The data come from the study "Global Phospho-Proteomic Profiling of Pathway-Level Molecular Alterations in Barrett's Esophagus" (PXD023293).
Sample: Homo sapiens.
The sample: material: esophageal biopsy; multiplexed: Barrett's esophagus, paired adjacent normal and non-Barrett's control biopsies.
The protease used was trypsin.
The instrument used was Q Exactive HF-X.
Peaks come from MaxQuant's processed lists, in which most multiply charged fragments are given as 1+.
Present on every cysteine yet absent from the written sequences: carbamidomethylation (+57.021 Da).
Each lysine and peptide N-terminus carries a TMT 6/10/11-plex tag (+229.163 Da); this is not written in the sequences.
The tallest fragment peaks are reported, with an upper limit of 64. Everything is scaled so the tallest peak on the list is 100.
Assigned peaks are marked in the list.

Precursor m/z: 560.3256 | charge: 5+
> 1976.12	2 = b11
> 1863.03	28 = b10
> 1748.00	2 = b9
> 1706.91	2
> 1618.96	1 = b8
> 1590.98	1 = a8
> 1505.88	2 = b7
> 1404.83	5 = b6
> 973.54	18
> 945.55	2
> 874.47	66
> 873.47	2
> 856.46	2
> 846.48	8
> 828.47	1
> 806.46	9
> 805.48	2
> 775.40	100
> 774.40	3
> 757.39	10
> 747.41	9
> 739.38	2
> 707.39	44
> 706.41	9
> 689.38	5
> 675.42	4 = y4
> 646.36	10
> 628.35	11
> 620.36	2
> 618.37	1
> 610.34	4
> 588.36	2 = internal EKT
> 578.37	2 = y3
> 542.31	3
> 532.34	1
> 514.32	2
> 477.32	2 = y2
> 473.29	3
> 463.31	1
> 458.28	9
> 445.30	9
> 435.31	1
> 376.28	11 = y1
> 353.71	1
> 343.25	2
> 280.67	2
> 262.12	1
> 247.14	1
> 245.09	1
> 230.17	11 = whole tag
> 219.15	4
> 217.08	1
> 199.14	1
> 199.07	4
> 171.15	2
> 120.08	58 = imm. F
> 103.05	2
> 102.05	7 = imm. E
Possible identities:
1. KDEKTDTLEDLFPTTK: 99%
PTMs: only the fixed ones
Calculated mass: 2796.5932 Da
Mass error: -0.6 ppm
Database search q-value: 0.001
Protein: X-ray repair cross-complementing protein 5 (XRCC5, P13010)
Measured neutral mass: 2796.592 Da